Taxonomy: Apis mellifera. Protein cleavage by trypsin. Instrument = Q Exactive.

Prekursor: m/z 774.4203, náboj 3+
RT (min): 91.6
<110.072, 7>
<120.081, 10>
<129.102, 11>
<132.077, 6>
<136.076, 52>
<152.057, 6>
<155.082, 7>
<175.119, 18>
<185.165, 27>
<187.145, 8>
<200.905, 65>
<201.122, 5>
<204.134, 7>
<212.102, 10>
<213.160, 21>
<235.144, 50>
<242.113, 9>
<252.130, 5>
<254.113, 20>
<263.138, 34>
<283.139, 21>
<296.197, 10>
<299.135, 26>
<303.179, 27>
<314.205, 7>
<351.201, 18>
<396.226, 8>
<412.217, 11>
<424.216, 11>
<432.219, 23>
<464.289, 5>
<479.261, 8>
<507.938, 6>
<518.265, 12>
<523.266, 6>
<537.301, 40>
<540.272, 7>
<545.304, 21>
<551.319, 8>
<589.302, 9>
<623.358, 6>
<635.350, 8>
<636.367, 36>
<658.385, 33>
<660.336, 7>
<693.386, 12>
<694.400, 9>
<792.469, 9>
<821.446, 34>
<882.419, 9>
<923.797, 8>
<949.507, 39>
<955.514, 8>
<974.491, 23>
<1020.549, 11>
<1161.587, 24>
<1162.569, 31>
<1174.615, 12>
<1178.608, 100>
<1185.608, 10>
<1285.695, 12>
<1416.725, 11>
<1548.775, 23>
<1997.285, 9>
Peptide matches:
  IVTITGYPNAIGTAQYLIEQR | 0.99
Modified residues: none; Calculated monoisotopic mass: 2320.2427 Da; Precursor mass error: -1.6 ppm; Explained intensity: 41%; Bonds covered: 11 of 20; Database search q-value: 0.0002; Neutral mass: 2320.239 Da; Order taken from the database: I1-V2, I4-I11, G12-T13
Matched peaks:
<110.072, 7> "unassigned"
<120.081, 10> "unassigned"
<129.102, 11> "unassigned"
<132.077, 6> "unassigned"
<136.076, 52> "imm Y"
<152.057, 6> "unassigned"
<155.082, 7> "unassigned"
<175.119, 18> "y1"
<185.165, 27> "a2"
<187.145, 8> "unassigned"
<200.905, 65> "unassigned"
<201.122, 5> "unassigned"
<204.134, 7> "unassigned"
<212.102, 10> "unassigned"
<213.160, 21> "b2"
<235.144, 50> "unassigned"
<242.113, 9> "unassigned"
<252.130, 5> "unassigned"
<254.113, 20> "unassigned"
<263.138, 34> "unassigned"
<283.139, 21> "internal PNA"
<296.197, 10> "b3-H2O"
<299.135, 26> "unassigned"
<303.179, 27> "y2"
<314.205, 7> "b3"
<351.201, 18> "unassigned"
<396.226, 8> "internal PNAI"
<412.217, 11> "unassigned"
<424.216, 11> "unassigned"
<432.219, 23> "y3"
<464.289, 5> "unassigned"
<479.261, 8> "unassigned"
<507.938, 6> "unassigned"
<518.265, 12> "unassigned"
<523.266, 6> "unassigned"
<537.301, 40> "unassigned"
<540.272, 7> "unassigned"
<545.304, 21> "y4"
<551.319, 8> "unassigned"
<589.302, 9> "unassigned"
<623.358, 6> "unassigned"
<635.350, 8> "unassigned"
<636.367, 36> "unassigned"
<658.385, 33> "y5"
<660.336, 7> "unassigned"
<693.386, 12> "unassigned"
<694.400, 9> "unassigned"
<792.469, 9> "unassigned"
<821.446, 34> "y6"
<882.419, 9> "unassigned"
<923.797, 8> "unassigned"
<949.507, 39> "y7"
<955.514, 8> "unassigned"
<974.491, 23> "unassigned"
<1020.549, 11> "y8"
<1161.587, 24> "y10-NH3"
<1162.569, 31> "unassigned"
<1174.615, 12> "unassigned"
<1178.608, 100> "y10"
<1185.608, 10> "unassigned"
<1285.695, 12> "unassigned"
<1416.725, 11> "unassigned"
<1548.775, 23> "unassigned"
<1997.285, 9> "unassigned"